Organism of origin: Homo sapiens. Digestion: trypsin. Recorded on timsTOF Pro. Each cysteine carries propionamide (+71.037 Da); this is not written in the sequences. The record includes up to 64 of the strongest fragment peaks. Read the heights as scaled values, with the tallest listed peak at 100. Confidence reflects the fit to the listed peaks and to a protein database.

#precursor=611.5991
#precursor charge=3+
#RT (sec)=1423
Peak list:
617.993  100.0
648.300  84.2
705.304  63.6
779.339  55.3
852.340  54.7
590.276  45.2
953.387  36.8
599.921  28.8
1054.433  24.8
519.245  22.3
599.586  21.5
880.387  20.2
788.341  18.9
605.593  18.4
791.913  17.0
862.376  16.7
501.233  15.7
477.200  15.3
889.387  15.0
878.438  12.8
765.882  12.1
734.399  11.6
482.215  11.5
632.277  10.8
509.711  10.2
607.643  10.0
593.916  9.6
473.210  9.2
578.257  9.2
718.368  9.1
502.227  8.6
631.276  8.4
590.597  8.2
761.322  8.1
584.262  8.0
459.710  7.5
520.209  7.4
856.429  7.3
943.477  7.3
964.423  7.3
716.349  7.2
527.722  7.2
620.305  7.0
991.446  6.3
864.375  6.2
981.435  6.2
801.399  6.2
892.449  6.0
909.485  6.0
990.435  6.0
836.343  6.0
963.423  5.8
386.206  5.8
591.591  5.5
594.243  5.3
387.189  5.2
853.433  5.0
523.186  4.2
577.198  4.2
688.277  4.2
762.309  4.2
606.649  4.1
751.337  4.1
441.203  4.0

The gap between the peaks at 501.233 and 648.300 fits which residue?
The observed gap, 147.067, agrees with the residue mass of phenylalanine (F), 147.068.

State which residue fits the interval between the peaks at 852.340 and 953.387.
The step is 101.047; threonine (T) has residue mass 101.048 and matches it.

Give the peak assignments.
b_5 648.30, y_6 705.30, b_6 779.34, y_7 852.34, y_5 590.28, y_8 953.39, y_9 1054.43, y_4 519.25, b_7 880.39, y_7-CH4SO 788.34, precursor-H2O^3 605.59, b_7-H2O 862.38, b_4 501.23, y_8^2 477.20, y_8-CH4SO 889.39, b_8-H2O^2 482.22, b_5-NH3 631.28, b_6-H2O 761.32, y_9^2 527.72, a_5 620.31, y_9-CH4SO+i 991.45, b_8 981.44, y_9-CH4SO 990.44, b_8-H2O 963.42, b_3 386.21, y_3-H2O 387.19, internal EDFM 523.19, y_6-NH3 688.28, b_6-NH3 762.31

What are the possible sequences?
KQEDFMTTM[+15.9949]DANEEK 99%

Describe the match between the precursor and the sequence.
Calculation gives m/z 611.5941, hence an error of +8.2 ppm.